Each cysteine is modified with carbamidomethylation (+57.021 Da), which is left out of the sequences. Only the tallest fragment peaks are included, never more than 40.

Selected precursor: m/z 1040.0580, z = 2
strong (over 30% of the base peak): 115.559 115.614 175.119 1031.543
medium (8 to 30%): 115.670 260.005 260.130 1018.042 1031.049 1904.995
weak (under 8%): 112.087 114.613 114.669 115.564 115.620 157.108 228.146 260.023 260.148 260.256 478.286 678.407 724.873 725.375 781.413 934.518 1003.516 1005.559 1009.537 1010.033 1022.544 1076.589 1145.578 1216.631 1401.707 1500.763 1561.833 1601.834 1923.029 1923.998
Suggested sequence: RAHLTVGQAAAGGSGNLLTER
Confidence in the match: high
Mods: none | Explained intensity: 51% | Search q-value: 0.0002 | Protein's organism: Homo sapiens | Measured neutral mass: 2078.101 Da | Order not fixed by the main ion series: H3-L4, G7-Q8, G12-N16, L18-E20
Assignments: 112.087: imm(R-NH3), 157.108: y1-H2O, 175.119: y1, 228.146: b2, 478.286: b4, 678.407: b6, 724.873: b16++, 725.375: b16++ iso1, 781.413: b17++, 934.518: b9, 1003.516: y10, 1005.559: b10, 1031.049: p-H2O++, 1031.543: p-NH3++, 1076.589: b11, 1145.578: y12, 1216.631: y13, 1401.707: y15, 1500.763: y16, 1561.833: b17, 1601.834: y17, 1904.995: b20, 1923.029: y20

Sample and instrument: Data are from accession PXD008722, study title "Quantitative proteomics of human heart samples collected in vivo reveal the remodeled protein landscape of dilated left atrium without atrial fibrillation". Sample organism: Homo sapiens. Sample conditions: material: right atrium biopsy; clinical group: mitral valve regurgitation; fraction: 7. The enzyme used for digestion was trypsin. Tandem mass spectra were obtained on Q Exactive by means of HCD fragmentation.